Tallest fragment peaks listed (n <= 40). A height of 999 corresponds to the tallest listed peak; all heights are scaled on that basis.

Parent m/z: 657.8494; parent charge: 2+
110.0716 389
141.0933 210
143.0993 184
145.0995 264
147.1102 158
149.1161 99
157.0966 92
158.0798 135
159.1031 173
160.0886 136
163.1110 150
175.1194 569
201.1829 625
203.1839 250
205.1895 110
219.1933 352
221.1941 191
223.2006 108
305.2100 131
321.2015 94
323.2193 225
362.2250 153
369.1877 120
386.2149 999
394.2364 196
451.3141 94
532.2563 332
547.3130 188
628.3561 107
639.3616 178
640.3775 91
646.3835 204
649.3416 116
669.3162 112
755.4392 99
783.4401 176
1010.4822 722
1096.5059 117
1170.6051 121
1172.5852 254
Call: [iTRAQ8plex]-GANVHPMER [high]
Mods: an iTRAQ 8-plex tag on the N-terminus; Formula: C48[13C]7H91N18[15N]O16S; Calculated monoisotopic mass: 1313.6817 Da; Precursor error: +1.9 ppm; Cleavages seen: 4 of 8; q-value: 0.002; Measured neutral mass: 1313.684 Da
Fragment assignments:
110.0716 → imm(H)
175.1194 → y(1)
532.2563 → y(4)
547.3130 → b(3)
646.3835 → b(4)
649.3416 → precursor-NH3++
669.3162 → y(5)
783.4401 → b(5)

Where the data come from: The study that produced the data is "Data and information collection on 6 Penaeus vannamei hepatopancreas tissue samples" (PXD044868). Species of origin: Penaeus vannamei. Sample conditions: material: hepatopancreas; treatment: white spot syndrome virus infection; time: 12 h post infection. Enzyme used for proteolysis: trypsin. Run on Q Exactive HF.